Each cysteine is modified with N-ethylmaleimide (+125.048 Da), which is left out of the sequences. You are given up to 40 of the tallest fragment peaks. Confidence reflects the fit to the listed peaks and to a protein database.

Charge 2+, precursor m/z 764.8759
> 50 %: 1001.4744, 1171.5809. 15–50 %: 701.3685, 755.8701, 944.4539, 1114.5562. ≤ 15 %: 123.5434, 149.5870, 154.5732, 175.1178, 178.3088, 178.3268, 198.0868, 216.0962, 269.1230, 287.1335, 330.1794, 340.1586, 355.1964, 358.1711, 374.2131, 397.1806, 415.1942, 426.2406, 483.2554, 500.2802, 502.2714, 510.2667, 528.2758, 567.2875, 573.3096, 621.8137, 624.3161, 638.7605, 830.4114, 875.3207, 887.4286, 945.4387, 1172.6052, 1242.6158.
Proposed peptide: AGSAAGLGGGEGAAGAAQR
Reliability: secure, 99%
Next best: none
Modified residues: none; Molecular formula: C60H101N23O24; Monoisotopic mass: 1527.7390 Da; Precursor mass error: -1.1 ppm; Intensity explained: 91%; Bond coverage: 13 of 18; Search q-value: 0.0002; Cleavage: one end was not made by the enzyme
Fragment ions: y(1) (175.1178), b(3)-H2O (198.0868), b(3) (216.0962), b(4)-H2O (269.1230), b(4) (287.1335), a(5) (330.1794), b(5)-H2O (340.1586), b(5) (358.1711), y(3) (374.2131), b(6)-H2O (397.1806), b(6) (415.1942), a(7) (500.2802), y(5) (502.2714), b(7)-H2O (510.2667), b(7) (528.2758), b(8)-H2O (567.2875), y(6) (573.3096), y(15)^2+ (621.8137), b(9)-H2O (624.3161), y(8) (701.3685), precursor-H2O^2+ (755.8701), y(9) (830.4114), y(10) (887.4286), y(11) (944.4539), y(12) (1001.4744), y(13) (1114.5562), y(14) (1171.5809), y(15) (1242.6158)

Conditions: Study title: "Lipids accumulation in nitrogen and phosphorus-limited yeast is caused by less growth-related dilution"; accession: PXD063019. Organisms in this study: Yarrowia lipolytica and Rhodotorula toruloides. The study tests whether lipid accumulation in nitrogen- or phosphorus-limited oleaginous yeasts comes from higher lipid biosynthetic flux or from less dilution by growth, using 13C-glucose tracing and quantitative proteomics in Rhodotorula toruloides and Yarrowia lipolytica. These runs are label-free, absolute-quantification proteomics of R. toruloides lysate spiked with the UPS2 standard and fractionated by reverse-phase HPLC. Sample conditions: strain: IFO0880; material: cells; method: label-free data-dependent acquisition, Orbitrap Fusion Lumos. The digest was prepared with trypsin. Fragmentation was done with HCD.